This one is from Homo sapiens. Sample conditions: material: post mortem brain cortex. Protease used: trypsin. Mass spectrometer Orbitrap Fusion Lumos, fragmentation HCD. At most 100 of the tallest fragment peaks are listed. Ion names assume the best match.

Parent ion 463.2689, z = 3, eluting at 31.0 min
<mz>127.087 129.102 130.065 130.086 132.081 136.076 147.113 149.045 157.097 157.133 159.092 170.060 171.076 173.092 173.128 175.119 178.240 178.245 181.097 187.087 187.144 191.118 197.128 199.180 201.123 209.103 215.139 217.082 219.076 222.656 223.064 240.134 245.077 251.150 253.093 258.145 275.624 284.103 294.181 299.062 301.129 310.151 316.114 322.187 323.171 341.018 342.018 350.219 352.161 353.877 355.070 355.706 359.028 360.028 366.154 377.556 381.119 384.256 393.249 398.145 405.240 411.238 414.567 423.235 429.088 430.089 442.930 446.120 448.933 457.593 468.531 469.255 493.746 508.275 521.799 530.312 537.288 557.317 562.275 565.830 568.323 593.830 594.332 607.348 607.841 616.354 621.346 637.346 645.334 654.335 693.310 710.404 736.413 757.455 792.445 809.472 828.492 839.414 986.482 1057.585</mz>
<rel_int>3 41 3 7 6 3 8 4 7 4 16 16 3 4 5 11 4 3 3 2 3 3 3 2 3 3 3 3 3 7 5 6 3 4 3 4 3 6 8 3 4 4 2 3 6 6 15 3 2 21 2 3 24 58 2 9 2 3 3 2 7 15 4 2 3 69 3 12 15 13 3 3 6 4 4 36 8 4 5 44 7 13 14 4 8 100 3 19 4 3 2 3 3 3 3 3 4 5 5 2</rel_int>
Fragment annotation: y_1 at 175.119, y_3 2+ at 222.656, y_5 at 710.404, y_5 2+ at 355.706, y_6 at 809.472, y_6 2+ at 405.240, y_8 2+ at 530.312, y_8 3+ at 353.877, y_9 2+ at 565.830, y_9 3+ at 377.556, y_10 2+ at 616.354, y_10 3+ at 411.238, b_1 at 157.097, b_2 at 258.145, b_9 at 1057.585, b_10 2+ at 607.348, y_6-NH3 at 792.445, y_8-NH3 2+ at 521.799, y_9-NH3 2+ at 557.317, y_10-NH3 2+ at 607.841, b_2-H2O at 240.134, a_1 at 129.102, precursor-NH3 3+ at 457.593, int TAH at 310.151, int AHL at 322.187, int HLV at 350.219, int TAHL at 423.235
Peptide call: [Carbamyl]-ITAHLVHELRR (high)
Calculated monoisotopic mass: 1386.7844 Da
Precursor mass error: +0.3 ppm
Share of listed intensity explained: 42%
Cleavages seen: 8 of 10
Protein: 3-ketoacyl-CoA thiolase, mitochondrial (ACAA2, P42765)
Species: Homo sapiens
Observed mass: 1386.785 Da